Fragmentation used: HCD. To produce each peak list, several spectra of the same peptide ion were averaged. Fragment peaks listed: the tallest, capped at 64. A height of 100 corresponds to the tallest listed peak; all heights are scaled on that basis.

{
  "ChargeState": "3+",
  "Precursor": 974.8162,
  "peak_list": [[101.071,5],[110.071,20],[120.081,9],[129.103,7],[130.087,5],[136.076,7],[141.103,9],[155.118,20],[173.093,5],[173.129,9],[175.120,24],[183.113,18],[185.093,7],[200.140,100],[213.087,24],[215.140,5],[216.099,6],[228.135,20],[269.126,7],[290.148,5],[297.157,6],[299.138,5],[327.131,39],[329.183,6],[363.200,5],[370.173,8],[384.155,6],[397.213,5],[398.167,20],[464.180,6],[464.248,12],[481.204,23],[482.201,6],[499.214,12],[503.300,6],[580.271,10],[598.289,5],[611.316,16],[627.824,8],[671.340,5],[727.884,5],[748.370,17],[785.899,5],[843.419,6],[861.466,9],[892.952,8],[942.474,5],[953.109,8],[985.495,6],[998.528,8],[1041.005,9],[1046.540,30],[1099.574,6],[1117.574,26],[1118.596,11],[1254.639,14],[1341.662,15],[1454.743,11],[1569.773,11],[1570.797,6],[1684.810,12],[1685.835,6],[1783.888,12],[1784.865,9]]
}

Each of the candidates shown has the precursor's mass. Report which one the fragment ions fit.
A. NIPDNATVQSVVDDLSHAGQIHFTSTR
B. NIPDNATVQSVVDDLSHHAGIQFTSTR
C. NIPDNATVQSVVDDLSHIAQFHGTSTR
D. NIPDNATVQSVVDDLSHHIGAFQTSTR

A fits best. Matching the b and y ions to the spectrum gives 19 for A, 16 for B, 15 for C and 15 for D.

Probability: 99%
Annotation:
| m/z | ion |
|---|---|
| 101.07 | imm(Q) |
| 110.07 | imm(H) |
| 120.08 | imm(F) |
| 173.09 | AT internal |
| 175.12 | y1 |
| 185.09 | PD-CO internal |
| 200.14 | a2 |
| 213.09 | PD internal |
| 216.10 | QS internal |
| 228.14 | b2 |
| 297.16 | y5-H2O^2+ |
| 327.13 | PDN internal |
| 329.18 | TVQ internal |
| 363.20 | y3 |
| 398.17 | PDNA internal |
| 464.25 | y4 |
| 499.21 | PDNAT internal |
| 598.29 | PDNATV internal |
| 611.32 | y5 |
| 627.82 | y11^2+ |
| 671.34 | y12^2+ |
| 727.88 | y13^2+ |
| 748.37 | y6 |
| 861.47 | y7 |
| 985.50 | y18^2+ |
| 1041.01 | y19-NH3^2+ |
| 1046.54 | y9 |
| 1099.57 | y10-H2O |
| 1117.57 | y10 |
| 1118.60 | y10 M+1 |
| 1254.64 | y11 |
| 1341.66 | y12 |
| 1454.74 | y13 |
| 1569.77 | y14 |
| 1570.80 | y14 M+1 |
| 1684.81 | y15 |
| 1685.84 | y15 M+1 |
| 1783.89 | y16 |
| 1784.87 | y16 M+1 |